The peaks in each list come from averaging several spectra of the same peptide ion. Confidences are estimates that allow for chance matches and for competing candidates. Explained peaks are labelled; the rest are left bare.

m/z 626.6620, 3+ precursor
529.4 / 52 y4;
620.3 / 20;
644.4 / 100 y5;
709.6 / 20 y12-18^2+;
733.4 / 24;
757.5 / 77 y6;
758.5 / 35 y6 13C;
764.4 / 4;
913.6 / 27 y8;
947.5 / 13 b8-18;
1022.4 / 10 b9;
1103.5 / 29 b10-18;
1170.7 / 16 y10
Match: EELAQHQEGVLDIIQR
Certainty: 0.90
Competing matches: none
Calculated mass: 1876.9643 Da; Bonds covered: 6 of 15; From protein: Phosphoethanolamine transferase EptA (eptA, P30845); Residues: 300-315; Species: Escherichia coli; Stretches of unproven order: E1-H6, Q7-E8, I13-R16

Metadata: Biological source: Escherichia coli. Fragmentation = HCD. Fragments were measured at unit resolution, so match them within 0.5 m/z.